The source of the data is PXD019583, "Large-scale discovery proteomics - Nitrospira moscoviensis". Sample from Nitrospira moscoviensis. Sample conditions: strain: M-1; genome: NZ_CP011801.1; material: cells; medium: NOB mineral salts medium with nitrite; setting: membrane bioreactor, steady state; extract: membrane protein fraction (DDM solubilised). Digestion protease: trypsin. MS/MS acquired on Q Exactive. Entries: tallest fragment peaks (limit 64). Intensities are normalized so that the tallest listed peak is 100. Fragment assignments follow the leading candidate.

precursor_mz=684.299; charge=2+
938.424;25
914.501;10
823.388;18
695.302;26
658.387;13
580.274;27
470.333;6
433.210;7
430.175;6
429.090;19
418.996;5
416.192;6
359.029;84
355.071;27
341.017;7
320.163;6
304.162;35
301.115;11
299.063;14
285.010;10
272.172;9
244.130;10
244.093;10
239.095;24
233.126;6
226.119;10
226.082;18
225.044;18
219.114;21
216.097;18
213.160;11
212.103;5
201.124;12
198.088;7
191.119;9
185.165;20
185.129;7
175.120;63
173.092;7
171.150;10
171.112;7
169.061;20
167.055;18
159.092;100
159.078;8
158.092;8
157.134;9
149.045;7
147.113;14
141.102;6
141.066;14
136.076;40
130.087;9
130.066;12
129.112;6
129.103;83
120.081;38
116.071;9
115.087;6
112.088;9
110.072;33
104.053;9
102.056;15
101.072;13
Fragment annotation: 175.120 (y1); 304.162 (y2); 433.210 (y3); 580.274 (y4); 695.302 (y5); 938.424 (y7); 244.093 (b3); 430.175 (b4); 158.092 (y1-NH3); 169.061 (b2-H2O); 226.082 (b3-H2O); 159.078 (a2); 216.097 (a3); 102.056 (Imm-E); 112.088 (Imm-R-NH3); 120.081 (Imm-F); 159.092 (Imm-W)
Sequence: (fo)-GTGWDKDFEER
ID confidence: moderate
Observed mass: 1366.583 Da